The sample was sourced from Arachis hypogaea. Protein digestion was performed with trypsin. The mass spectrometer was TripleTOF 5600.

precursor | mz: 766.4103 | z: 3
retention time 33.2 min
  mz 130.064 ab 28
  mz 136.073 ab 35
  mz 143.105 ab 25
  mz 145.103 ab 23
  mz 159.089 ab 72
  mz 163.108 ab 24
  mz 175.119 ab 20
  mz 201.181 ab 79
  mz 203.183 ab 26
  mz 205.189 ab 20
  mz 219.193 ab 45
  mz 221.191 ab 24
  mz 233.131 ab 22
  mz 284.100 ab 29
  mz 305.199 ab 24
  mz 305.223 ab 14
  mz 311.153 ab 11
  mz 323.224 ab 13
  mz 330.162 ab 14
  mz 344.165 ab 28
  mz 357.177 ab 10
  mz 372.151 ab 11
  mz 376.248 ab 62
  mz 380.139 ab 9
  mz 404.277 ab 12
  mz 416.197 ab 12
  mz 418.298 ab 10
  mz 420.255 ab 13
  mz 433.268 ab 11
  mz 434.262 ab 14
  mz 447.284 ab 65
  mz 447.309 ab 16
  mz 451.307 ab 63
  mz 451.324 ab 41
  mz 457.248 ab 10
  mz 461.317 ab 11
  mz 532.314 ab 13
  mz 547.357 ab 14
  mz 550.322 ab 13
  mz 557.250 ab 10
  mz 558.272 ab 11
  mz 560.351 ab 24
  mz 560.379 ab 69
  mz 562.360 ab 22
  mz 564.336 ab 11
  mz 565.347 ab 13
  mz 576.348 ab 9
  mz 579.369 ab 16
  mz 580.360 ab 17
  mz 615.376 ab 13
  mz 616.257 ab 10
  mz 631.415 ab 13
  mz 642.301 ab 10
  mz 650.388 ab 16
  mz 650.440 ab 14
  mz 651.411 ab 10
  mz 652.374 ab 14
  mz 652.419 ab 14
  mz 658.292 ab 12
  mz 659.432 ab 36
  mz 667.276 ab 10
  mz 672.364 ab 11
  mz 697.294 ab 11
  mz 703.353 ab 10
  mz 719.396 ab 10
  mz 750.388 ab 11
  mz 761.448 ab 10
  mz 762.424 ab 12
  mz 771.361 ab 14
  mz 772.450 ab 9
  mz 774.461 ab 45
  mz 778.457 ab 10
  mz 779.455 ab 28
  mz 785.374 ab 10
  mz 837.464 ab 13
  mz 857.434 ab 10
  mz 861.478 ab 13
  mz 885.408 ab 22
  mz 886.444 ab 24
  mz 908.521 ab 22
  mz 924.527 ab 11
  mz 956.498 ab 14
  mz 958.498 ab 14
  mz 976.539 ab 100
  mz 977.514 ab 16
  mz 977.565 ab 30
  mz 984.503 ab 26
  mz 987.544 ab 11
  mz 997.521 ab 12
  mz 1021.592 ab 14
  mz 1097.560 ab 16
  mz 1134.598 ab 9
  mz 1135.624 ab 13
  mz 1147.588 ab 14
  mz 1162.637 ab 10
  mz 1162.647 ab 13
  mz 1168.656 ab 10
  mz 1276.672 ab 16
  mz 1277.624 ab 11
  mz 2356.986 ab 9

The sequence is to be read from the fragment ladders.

Converting the precursor at m/z 766.4103 (3+) to neutral mass gives 2296.209 Da.

y series, read from the C-terminus, beginning at water plus a proton (19.018):
y1 451.324: +432.306 = K(+304.21)
y2 579.369: +128.045 = Q
y4 779.455: +200.086 = tentatively A + E, order unknown
y6 1021.592: +242.137 = tentatively E + L/I, order unknown
y7 1135.624: +114.032 = N
From the last y ion up to MH+: 1161.59 = an unresolved gap

b ladder from the N-terminus, baseline proton = 1.007:
b1 376.248: +375.241 = A with the terminal +304.21
b2 447.284: +71.036 = A
b3 560.379: +113.095 = L/I
b4 659.432: +99.053 = V
b5 774.461: +115.029 = D
b7 976.539: +202.078 = tentatively A + M, or D + S, or T + T, order unknown
b9 1276.672: +300.133 = tentatively H + Y, or N + W, order unknown

From b 976.539, y 1135.624 and the neutral mass: 186.06 = W

The steps fix (itraq8)-AALVD<gap 202.078>WN<gap 242.137><gap 200.086>QK(itraq8), where a mass stands for residues that they leave open. Read L as L or I.

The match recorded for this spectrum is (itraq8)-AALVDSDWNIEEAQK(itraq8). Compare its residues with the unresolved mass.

202.078 = SD (calculated 202.059)
242.137 = IE (calculated 242.127)
200.086 = EA (calculated 200.080)
Calculated mass 2296.216 Da; observed 2296.209 Da.

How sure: 99%
Annotation:
  451.324 y1
  579.369 y2
  779.455 y4
  1021.592 y6
  1135.624 y7
  376.248 b1
  447.284 b2
  560.379 b3
  659.432 b4
  774.461 b5
  976.539 b7
  1276.672 b9
  562.360 y2-NH3
  761.448 y4-H2O
  762.424 y4-NH3
  958.498 b7-H2O
  357.177 int NIE
  159.089 W immonium